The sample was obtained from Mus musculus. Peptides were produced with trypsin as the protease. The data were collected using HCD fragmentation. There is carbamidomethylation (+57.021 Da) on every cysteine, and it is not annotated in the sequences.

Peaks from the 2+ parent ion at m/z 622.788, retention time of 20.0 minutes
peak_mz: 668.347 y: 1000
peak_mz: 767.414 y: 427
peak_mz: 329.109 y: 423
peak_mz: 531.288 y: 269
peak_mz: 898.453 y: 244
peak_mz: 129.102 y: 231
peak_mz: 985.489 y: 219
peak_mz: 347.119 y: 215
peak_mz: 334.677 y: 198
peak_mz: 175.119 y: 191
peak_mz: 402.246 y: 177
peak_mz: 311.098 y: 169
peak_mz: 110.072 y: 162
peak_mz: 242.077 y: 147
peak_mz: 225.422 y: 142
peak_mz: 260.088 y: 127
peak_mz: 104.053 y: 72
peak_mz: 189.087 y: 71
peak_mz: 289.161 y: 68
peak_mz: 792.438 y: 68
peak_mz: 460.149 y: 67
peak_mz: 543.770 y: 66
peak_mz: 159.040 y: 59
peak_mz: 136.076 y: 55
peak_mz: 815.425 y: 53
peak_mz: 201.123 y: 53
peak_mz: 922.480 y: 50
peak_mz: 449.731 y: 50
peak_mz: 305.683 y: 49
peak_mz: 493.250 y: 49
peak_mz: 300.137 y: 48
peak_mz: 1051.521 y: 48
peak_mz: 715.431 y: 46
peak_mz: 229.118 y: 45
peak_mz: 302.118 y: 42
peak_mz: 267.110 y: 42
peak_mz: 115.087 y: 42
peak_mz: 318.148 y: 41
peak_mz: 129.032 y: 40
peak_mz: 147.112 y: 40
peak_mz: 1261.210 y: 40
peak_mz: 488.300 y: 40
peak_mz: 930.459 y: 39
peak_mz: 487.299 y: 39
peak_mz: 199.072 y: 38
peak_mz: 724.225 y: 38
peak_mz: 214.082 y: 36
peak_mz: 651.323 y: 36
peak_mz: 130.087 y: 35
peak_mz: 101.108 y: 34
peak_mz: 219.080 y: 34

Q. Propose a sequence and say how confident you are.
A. (carb)-DTSMVHELNR
Match confidence: probable

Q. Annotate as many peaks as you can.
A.
m/z 175.119: y1 +R
m/z 289.161: y2 +N
m/z 402.246: y3 +L
m/z 531.288: y4 +E
m/z 668.347: y5 +H
m/z 334.677: y5 2+
m/z 767.414: y6 +V
m/z 898.453: y7 +M
m/z 449.731: y7 2+
m/z 985.489: y8 +S
m/z 493.250: y8 2+
m/z 543.770: y9 2+ +T
m/z 159.040: b1 +(carb)-D
m/z 260.088: b2 +T
m/z 347.119: b3 +S
m/z 651.323: y5-NH3
m/z 242.077: b2-H2O
m/z 329.109: b3-H2O
m/z 460.149: b4-H2O
m/z 189.087: internal TS
m/z 219.080: internal SM
m/z 267.110: internal HE
m/z 300.137: internal SMV-H2O
m/z 318.148: internal SMV
m/z 104.053: M immonium
m/z 110.072: H immonium

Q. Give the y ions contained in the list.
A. y1, y2, y3, y4, y5, y6, y7, y8 and y9.

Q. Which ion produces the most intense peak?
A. The m/z 668.347 peak is y5, meaning the last 5 residues (HELNR), charge 1+.